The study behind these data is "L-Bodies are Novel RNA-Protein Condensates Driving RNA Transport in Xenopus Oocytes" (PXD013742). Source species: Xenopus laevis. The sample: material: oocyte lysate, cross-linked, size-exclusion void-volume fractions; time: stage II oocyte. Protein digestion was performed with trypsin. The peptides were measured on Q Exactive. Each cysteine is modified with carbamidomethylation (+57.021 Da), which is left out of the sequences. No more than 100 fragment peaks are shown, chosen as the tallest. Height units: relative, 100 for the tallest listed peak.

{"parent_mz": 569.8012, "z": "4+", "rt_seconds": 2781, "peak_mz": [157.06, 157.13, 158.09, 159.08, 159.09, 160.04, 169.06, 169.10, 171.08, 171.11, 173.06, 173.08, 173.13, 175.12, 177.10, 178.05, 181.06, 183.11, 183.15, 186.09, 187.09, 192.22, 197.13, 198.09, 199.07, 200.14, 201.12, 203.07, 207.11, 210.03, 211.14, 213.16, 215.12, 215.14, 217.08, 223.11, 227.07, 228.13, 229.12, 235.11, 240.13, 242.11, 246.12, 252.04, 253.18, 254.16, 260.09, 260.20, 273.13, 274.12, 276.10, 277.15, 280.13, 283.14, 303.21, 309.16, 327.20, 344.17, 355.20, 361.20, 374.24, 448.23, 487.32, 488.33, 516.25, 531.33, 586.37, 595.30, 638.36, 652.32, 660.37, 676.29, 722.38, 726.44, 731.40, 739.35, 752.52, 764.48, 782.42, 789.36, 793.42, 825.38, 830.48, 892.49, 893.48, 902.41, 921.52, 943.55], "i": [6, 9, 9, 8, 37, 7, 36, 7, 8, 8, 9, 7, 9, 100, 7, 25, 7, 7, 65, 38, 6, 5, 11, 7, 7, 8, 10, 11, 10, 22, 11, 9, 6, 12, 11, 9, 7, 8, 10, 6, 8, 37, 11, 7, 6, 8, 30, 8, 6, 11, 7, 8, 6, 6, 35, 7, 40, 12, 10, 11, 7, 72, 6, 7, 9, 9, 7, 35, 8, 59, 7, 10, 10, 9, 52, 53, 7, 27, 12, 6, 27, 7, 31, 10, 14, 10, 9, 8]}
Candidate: SGPIKPERPLEAVYSGFSWR (high)
PTMs: none
Monoisotopic mass: 2275.1750 Da
Mass error: +0.3 ppm
Explained intensity: 36%
Cleavages seen: 10 of 19
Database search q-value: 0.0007
From protein: Survival of motor neuron-related-splicing factor 30 (XELAEV_18015741mg, A0A974DJS1)
Location: 630-649
Protein's organism: Xenopus laevis
Observed mass: 2275.176 Da
Interpreted peaks: 158.09 is y1-NH3 | 159.09 is W immonium | 175.12 is y1 | 242.11 is b3 | 327.20 is a4 | 344.17 is y2-NH3 | 355.20 is b4 | 361.20 is y2 | 448.23 is y3 | 595.30 is y4 | 638.36 is b12^2+ | 652.32 is y5 | 722.38 is internal PERPLE | 739.35 is y6 | 902.41 is y7